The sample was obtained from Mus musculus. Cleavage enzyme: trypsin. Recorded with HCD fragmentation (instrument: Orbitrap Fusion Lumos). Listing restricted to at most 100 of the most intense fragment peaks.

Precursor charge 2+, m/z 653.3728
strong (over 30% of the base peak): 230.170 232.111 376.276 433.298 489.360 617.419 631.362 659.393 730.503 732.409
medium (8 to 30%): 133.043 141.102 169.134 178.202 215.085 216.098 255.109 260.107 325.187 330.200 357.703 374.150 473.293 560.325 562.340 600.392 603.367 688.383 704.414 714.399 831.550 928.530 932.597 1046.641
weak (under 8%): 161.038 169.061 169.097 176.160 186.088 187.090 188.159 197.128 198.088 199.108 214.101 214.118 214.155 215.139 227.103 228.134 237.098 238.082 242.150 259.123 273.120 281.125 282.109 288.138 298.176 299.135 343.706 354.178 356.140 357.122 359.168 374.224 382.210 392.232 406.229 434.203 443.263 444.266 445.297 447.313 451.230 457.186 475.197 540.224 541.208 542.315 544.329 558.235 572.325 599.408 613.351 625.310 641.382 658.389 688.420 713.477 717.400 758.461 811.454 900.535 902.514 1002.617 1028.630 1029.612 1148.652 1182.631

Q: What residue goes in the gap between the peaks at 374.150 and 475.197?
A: The spacing comes out at 101.047. That corresponds to threonine (T), residue mass 101.048.

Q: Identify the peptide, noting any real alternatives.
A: {"C[Carbamidomethyl]VNTTLQIK[TMT6plex]": "99%"}

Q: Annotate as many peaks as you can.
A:
376.276	y1
489.360	y2
617.419	y3
730.503	y4
831.550	y5
932.597	y6
1046.641	y7
260.107	b2
374.150	b3
475.197	b4
599.408	y3-H2O
600.392	y3-NH3
713.477	y4-NH3
1028.630	y7-H2O
1029.612	y7-NH3
356.140	b3-H2O
357.122	b3-NH3
457.186	b4-H2O
558.235	b5-H2O
133.043	a1
232.111	a2
230.170	whole tag